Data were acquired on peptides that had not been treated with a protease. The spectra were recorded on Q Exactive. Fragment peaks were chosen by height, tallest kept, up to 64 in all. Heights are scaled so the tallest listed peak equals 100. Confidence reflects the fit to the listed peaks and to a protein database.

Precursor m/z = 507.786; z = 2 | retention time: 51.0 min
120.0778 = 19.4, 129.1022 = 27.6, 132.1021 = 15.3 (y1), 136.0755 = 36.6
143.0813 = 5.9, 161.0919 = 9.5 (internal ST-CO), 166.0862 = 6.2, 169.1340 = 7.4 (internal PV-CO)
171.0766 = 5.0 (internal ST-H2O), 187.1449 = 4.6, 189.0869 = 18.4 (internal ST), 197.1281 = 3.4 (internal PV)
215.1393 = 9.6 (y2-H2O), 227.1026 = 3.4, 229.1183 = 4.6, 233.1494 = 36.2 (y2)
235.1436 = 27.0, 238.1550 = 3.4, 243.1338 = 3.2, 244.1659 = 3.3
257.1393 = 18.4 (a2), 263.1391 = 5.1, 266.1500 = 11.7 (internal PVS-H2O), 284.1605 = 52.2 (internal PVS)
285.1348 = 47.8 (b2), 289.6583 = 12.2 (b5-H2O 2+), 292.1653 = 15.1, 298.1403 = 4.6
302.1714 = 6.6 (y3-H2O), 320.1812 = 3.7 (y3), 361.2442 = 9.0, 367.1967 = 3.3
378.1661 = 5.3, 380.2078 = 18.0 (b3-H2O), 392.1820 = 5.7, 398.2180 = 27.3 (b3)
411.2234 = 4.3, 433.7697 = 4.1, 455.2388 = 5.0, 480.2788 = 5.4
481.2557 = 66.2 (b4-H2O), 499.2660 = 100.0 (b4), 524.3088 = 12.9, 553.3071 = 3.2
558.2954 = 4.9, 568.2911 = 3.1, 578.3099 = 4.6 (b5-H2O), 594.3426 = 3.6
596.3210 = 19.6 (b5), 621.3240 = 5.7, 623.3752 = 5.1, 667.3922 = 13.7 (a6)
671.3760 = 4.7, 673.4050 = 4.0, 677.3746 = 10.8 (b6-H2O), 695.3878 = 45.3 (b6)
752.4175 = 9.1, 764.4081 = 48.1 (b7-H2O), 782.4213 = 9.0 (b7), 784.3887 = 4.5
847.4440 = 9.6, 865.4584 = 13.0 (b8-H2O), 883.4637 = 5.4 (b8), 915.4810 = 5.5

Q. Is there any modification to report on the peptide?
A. No, none to report.

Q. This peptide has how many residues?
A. Peptide length = 9 residues.

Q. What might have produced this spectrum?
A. HFITPVSTL
Confidence: 99%

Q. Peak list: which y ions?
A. y1, y2 and y3.

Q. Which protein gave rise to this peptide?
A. Plakophilin-4 (PKP4, Q99569), residues 1010 to 1018.